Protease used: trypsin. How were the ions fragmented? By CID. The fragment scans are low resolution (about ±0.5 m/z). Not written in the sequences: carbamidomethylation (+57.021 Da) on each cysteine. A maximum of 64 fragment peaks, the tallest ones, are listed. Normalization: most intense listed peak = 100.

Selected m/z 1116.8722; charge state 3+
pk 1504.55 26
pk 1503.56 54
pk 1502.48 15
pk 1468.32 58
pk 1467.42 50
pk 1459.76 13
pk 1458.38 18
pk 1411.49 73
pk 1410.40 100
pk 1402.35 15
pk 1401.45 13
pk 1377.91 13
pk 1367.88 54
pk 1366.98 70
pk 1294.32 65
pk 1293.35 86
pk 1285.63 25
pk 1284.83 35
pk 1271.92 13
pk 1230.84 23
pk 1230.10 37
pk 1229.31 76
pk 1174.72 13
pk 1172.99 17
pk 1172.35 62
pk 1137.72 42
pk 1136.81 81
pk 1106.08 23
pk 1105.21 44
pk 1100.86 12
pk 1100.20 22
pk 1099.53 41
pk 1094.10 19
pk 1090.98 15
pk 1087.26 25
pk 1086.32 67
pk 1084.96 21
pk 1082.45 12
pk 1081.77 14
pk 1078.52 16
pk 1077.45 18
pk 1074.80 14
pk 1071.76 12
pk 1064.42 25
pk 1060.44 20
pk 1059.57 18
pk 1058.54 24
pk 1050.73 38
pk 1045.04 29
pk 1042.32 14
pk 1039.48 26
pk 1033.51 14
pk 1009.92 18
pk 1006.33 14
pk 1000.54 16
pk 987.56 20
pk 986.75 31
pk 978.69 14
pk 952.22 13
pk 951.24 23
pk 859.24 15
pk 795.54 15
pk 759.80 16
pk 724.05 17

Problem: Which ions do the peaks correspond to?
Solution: {"1058.54": "y10+", "724.05": "y14++", "859.24": "y17++", "951.24": "y19++", "986.75": "y20++", "1050.73": "y21++", "1086.32": "y22++", "1136.81": "y23++", "1172.35": "y24++", "1229.31": "y25++", "1293.35": "y26++", "1410.40": "y28++", "1467.42": "y29++", "1045.04": "y31+++", "1006.33": "b9+", "1077.45": "b10+", "1174.72": "b24++", "1459.76": "b30++", "1060.44": "b10-NH3+", "1071.76": "b22-H2O++", "1366.98": "y27++ or b28++", "1059.57": "y10+ isotope"}

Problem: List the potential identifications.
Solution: TDQANSFQNATAQAALQAASAVMGGPTEEGQKR (near certain)

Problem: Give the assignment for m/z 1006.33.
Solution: The annotation at m/z 1006.33 is b9+, which stands for the first 9 residues (TDQANSFQN), charge 1+.

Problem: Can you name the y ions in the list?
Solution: y10, y14, y17, y19, y20, y21, y22, y23, y24, y25, y26, y28, y29 and y31.

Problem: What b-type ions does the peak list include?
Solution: b9, b10, b24 and b30.